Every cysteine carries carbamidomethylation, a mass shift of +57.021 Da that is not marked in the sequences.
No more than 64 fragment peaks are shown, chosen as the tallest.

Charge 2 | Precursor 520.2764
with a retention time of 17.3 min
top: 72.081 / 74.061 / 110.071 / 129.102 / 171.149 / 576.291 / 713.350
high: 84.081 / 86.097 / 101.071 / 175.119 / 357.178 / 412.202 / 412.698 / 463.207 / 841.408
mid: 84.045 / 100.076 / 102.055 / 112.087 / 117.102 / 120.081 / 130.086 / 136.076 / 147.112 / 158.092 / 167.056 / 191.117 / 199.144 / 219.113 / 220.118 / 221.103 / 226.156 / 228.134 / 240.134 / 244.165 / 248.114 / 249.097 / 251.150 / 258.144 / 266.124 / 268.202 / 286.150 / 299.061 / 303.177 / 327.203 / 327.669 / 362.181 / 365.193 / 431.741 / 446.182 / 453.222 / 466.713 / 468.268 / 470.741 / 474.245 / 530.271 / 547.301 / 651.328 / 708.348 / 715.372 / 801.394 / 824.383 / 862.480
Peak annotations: 72.081 (V immonium) | 171.149 (a2) | 713.350 (y5) | 110.071 (H immonium) | 576.291 (y4) | 101.071 (Q immonium) | 841.408 (y6) | 412.698 (y6-NH3 2+) | 86.097 (L/I immonium) | 357.178 (y5 2+) | 463.207 (y3) | 175.119 (y1) | 84.045 (Q-NH3 immonium) | 199.144 (b2) | 824.383 (y6-NH3) | 470.741 (y7 2+) | 112.087 (R-NH3 immonium) | 303.177 (y2) | 251.150 (int. HL) | 228.134 (int. VQ) | 446.182 (y3-NH3) | 365.193 (int. VQH) | 286.150 (y2-NH3) | 158.092 (y1-NH3) | 266.124 (int. QH) | 327.203 (b3)
Suggested sequence: VVQHLCQR
ID confidence: 99%
Modifications: only the fixed ones | Molecular formula: C43H74N16O12S | Mass error: -1.0 ppm | Backbone bonds with an ion: 7 of 7 | From protein: Protein THEM6 (THEM6, Q8WUY1) | Position in protein: 163-170 | Taxon: Homo sapiens

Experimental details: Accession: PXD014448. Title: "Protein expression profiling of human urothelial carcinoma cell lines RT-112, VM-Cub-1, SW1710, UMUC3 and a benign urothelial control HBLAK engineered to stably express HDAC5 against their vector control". organism=Homo sapiens. The sample: strain: RT-112; material: cultured cells; genotype: HDAC5 overexpression (lentiviral); health: urothelial carcinoma; medium: DMEM GlutaMAX with 10% fetal calf serum. Cleaved with trypsin. How were the spectra acquired? On Q Exactive, using HCD.